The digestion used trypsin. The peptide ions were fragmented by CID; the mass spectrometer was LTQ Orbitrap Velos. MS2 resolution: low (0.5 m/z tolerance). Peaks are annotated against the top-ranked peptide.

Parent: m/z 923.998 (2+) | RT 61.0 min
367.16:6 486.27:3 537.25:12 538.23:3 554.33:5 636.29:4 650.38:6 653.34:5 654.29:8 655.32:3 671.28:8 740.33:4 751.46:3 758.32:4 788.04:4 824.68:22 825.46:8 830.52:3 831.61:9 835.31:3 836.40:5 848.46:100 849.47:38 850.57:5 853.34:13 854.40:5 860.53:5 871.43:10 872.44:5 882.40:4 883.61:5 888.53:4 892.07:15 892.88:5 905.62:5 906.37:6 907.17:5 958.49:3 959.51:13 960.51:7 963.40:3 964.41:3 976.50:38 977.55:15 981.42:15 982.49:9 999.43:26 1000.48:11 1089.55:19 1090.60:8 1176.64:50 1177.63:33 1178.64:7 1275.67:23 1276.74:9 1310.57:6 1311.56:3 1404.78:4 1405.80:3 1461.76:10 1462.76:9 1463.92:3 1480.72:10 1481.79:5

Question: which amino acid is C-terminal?
K, that is, lysine.

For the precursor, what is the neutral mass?
Computed: 1845.981 Da. Method: (m/z − 1.00728) × 2.

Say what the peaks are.
y3 at 367.16, y5 at 537.25, y5 isotope at 538.23, b6-H2O at 554.33, y6 at 650.38, b7-H2O at 653.34, b7-NH3 at 654.29, b7-NH3 isotope at 655.32, b7 at 671.28, b8-H2O at 740.33, y7 at 751.46, b8 at 758.32, y15++ at 788.04, y8-H2O at 830.52, y16++ at 831.61, y8 at 848.46, y8 isotope at 849.47, b9-H2O at 853.34, b9 at 871.43, b9 isotope at 872.44, y9-H2O at 958.49, y9-NH3 at 959.51, y9-NH3 isotope at 960.51, y9 at 976.50, y9 isotope at 977.55, b10-H2O at 981.42, b10-H2O isotope at 982.49, b10 at 999.43, b10 isotope at 1000.48, y10 at 1089.55, y10 isotope at 1090.60, y11 at 1176.64, y11 isotope at 1177.63, y12 at 1275.67, y12 isotope at 1276.74, b13 at 1310.57, b13 isotope at 1311.56, y13 at 1404.78, y13 isotope at 1405.80, y14 at 1461.76, b15 at 1480.72, b15 isotope at 1481.79

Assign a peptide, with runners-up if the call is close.
GQSLGEVSLQPTLGIGYK - 0.99

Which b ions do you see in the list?
b7, b8, b9, b10, b13 and b15.

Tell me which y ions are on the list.
y3, y5, y6, y7, y8, y9, y10, y11, y12, y13, y14, y15 and y16.

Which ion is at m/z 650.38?
m/z 650.38: y6, the last 6 residues (LGIGYK), charge 1+.